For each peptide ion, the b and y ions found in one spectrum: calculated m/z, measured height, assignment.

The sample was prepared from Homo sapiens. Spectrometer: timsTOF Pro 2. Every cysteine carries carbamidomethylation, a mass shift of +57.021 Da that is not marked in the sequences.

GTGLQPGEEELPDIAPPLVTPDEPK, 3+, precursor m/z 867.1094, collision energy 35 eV
```
457.2405[14.3] = b5
498.2740[15.1] = y9++
546.8004[100.0] = y10++
554.2933[3.9] = b6
582.3190[18.9] = y11++
585.2878[8.5] = y5
638.8610[12.0] = y12++
686.3356[17.4] = y6
744.9009[25.5] = y14++
785.4039[4.6] = y7
898.4880[12.4] = y8
995.5408[21.2] = y9
998.4425[9.3] = b10
1072.0439[10.4] = y20++
1092.5935[8.5] = y10
1111.5266[8.5] = b11
1136.0732[18.9] = y21++
1163.6306[9.3] = y11
1436.6903[8.5] = b14
1507.7275[13.1] = b15
```

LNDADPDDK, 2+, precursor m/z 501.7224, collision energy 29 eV
```
228.1343[34.4] = b2
262.1397[21.0] = y2
343.1612[14.1] = b3
377.1667[15.9] = y3
414.1983[14.1] = b4
474.2195[100.0] = y4
589.2464[28.3] = y5
660.2835[18.8] = y6
741.3050[4.3] = b7
775.3104[14.5] = y7
889.3534[16.7] = y8
```

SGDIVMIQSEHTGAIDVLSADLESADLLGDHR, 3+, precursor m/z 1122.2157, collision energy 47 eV
```
373.1718[100.0] = b4
472.2402[16.7] = b5
556.7702[45.0] = y10++
597.3104[45.0] = y5
603.2807[70.0] = b6
710.3944[46.7] = y6
931.4553[58.3] = b9
983.4905[61.7] = y9
```

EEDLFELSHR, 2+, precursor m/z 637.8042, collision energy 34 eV
```
374.1194[22.7] = b3
399.2099[51.5] = y3
512.2939[71.2] = y4
641.3365[37.9] = y5
788.4050[100.0] = y6
901.4890[36.4] = y7
1016.5160[19.7] = y8
```

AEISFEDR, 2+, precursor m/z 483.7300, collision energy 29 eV
```
201.0870[16.8] = b2
290.1459[34.2] = y2
314.1711[24.0] = b3
419.1885[33.2] = y3
566.2569[34.2] = y4
653.2889[100.0] = y5
766.3730[38.3] = y6
895.4156[19.4] = y7
```

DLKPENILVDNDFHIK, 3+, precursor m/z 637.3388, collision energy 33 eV
```
260.1969[23.2] = y2
330.1792[32.1] = y5++
349.1794[21.5] = b6++
357.2133[20.3] = b3
387.2007[19.5] = y6++
397.2558[18.3] = y3
405.7214[15.9] = b7++
444.7141[54.5] = y7++
454.2660[21.1] = b4
462.2635[27.2] = b8++
494.2484[28.5] = y8++
544.3242[16.7] = y4
550.7904[17.1] = y9++
569.3112[17.9] = b10++
583.3086[10.2] = b5
607.3324[4.1] = y10++
659.3511[17.1] = y5
697.3515[100.0] = b6
773.3940[20.3] = y6
777.4016[15.0] = y13++
810.4356[77.2] = b7
841.4490[15.4] = y14++
888.4210[76.8] = y7
923.5197[19.5] = b8
987.4894[41.5] = y8
1100.5735[19.5] = y9
```

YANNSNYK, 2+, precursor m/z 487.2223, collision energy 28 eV
```
235.1077[48.1] = b2
310.1761[33.6] = y2
349.1506[14.4] = b3
424.2191[41.7] = y3
463.1936[5.6] = b4
511.2511[42.6] = y4
625.2940[47.2] = y5
664.2686[10.4] = b6
739.3369[43.1] = y6
810.3741[100.0] = y7
827.3318[5.8] = b7
```

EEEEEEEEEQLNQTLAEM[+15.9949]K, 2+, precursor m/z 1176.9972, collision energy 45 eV
```
259.0925[39.2] = b2
294.1482[60.8] = y2
388.1350[43.2] = b3
423.1908[100.0] = y3
494.2279[62.2] = y4
517.1777[35.1] = b4
607.3120[13.5] = y5
646.2202[59.5] = b5
708.3597[14.9] = y6
775.2628[37.8] = b6
836.4182[31.1] = y7
904.3054[13.5] = b7
950.4612[16.2] = y8
1033.3480[27.0] = b8
1063.5452[28.4] = y9
1191.6038[31.1] = y10
1517.5762[14.9] = b12
1645.6348[14.9] = b13
```

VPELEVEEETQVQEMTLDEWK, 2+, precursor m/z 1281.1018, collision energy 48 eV
```
333.1921[88.4] = y2
568.2977[53.5] = b5
577.2617[67.4] = y4
667.3661[55.8] = b6
791.3934[100.0] = y6
796.4087[58.2] = b7
```

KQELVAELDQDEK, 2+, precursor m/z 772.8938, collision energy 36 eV
```
386.2034[62.6] = b3
391.1823[100.0] = y3
499.2875[37.4] = b4
519.2409[65.0] = y4
598.3559[13.3] = b5
634.2679[26.5] = y5
747.3519[31.3] = y6
911.5197[13.3] = b8
947.4316[72.3] = y8
1288.6267[12.0] = y11
1416.6853[43.4] = y12
```

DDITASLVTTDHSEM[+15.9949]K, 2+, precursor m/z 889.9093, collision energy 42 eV
```
231.0612[64.9] = b2
294.1482[52.0] = y2
344.1452[72.7] = b3
423.1908[46.8] = y3
445.1929[100.0] = b4
510.2228[14.3] = y4
516.2300[80.5] = b5
603.2620[46.8] = b6
647.2817[29.9] = y5
716.3461[31.2] = b7
762.3087[39.0] = y6
863.3564[55.9] = y7
964.4041[28.6] = y8
1063.4724[39.0] = y9
1263.5885[49.3] = y11
```

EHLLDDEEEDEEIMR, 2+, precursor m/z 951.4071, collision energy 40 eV
```
267.1088[100.0] = b2
380.1928[56.0] = b3
493.2769[80.0] = b4
677.3287[54.0] = y5
723.3308[66.0] = b6
792.3557[88.0] = y6
1225.4855[68.0] = b10
```

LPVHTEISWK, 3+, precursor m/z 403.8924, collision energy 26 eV
```
310.2125[38.7] = b3
333.1921[63.7] = y2
420.2242[86.3] = y3
447.2714[19.4] = b4
450.7323[100.0] = y7++
500.2665[45.2] = y8++
533.3082[37.9] = y4
548.3191[8.9] = b5
548.7929[40.3] = y9++
662.3508[25.0] = y5
677.3617[33.9] = b6
763.3985[37.9] = y6
900.4574[35.5] = y7
```